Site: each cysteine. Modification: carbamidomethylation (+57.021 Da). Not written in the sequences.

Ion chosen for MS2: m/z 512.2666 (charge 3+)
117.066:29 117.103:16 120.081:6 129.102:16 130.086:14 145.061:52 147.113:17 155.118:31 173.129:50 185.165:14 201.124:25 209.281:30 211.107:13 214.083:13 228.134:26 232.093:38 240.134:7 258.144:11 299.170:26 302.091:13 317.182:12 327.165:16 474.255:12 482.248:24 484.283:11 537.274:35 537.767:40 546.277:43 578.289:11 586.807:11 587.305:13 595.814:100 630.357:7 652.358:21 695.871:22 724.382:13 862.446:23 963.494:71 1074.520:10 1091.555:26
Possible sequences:
1) SGSIVQTTMRPTEK [very high]
Formula: C63H111N19O23S
Theoretical neutral mass: 1533.7821 Da
Matched intensity: 80%
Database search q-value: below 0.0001
Order not fixed by the main ion series: T8-M9, P11-E13
Annotation: 595.814: y10++, 963.494: y8, 145.061: b2, 173.129: int SI-CO, 546.277: y9++, 537.767: y9-NH3++, 232.093: b3, 537.274: y9-H2O++, 117.066: a2, 228.134: int VQ, 1091.555: y9, 201.124: int SI, 482.248: y8++, 862.446: y7, 695.871: y12++, 652.358: y11++, 147.113: y1, 129.102: y1-H2O, 327.165: b4-H2O, 130.086: y1-NH3, 587.305: y10-NH3++, 214.083: b3-H2O, 724.382: y13++, 474.255: y4, 258.144: y2-H2O, 586.807: y10-H2O++, 1074.520: y9-NH3, 630.357: y5

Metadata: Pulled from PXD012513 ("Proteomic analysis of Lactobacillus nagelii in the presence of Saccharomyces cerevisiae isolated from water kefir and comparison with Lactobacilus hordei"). The sample: organism: Liquorilactobacillus hordei; strain: TMW 1.1822; material: whole culture cells; treatment: none (single culture); time: 10 hour; medium: water kefir medium. Digestion was done with trypsin. Fragmentation was carried out by HCD, with Q Exactive HF as the instrument.